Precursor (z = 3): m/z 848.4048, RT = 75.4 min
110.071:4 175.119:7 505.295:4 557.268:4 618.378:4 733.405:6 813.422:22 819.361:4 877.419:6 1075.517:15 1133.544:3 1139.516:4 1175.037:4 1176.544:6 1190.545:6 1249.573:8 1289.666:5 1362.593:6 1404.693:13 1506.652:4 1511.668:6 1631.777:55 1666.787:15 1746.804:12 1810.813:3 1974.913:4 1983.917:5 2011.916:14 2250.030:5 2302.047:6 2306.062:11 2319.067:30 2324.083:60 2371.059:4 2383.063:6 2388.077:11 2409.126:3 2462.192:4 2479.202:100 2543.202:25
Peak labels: {"175.119": "y1", "505.295": "b2", "618.378": "b3", "733.405": "b4", "813.422": "y8-CH4SO", "877.419": "y8", "1075.517": "y10-CH4SO", "1139.516": "y10", "1176.544": "b19-NH3++", "1190.545": "y11-CH4SO", "1289.666": "b9", "1362.593": "y13-CH4SO", "1404.693": "b10", "1631.777": "y15-CH4SO", "1666.787": "b12", "1746.804": "y16-CH4SO", "1974.913": "y18-CH4SO", "1983.917": "a16", "2011.916": "b16", "2543.202": "precursor"}
Potential peptides:
1) [+304.2071]-AELDDLRGDDFN[+0.9840]GSSNPLM[+15.9949]R | 0.85
2) [+304.2071]-AELDDLRGDDFN[+0.9840]GSSNP[+15.9949]LMR | 0.05
Localization is not certain.
PTMs: a TMTpro tag on the N-terminus, deamidation on N12 and oxidation on M19
Molecular formula: C99[13C]7H168N28[15N]2O40S
Calculated mass: 2542.1930 Da
Bonds covered: 8 of 19
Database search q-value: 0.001
Source protein: MTCL family member 3 (Mtcl3, A0ABK0L8H3)
Protein positions: 614-633
Measured neutral mass: 2542.193 Da
Order not shown by the fragments: A1-E2, D5-D9, F11-N12, G13-N16, P17-M19

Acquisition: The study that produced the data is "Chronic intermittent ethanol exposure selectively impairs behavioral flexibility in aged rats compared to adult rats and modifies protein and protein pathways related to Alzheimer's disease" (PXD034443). Taxonomy: Rattus norvegicus. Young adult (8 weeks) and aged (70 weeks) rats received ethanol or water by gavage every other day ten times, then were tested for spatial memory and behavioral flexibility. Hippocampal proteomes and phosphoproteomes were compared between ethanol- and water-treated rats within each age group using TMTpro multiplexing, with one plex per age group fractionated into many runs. Recorded for this sample: material: hippocampus; time: young adult (8 weeks old at start); tmt mix: ethanol gavage and water gavage rats; fraction: 9. Proteolysis was carried out with trypsin. Spectra were acquired on Q Exactive HF.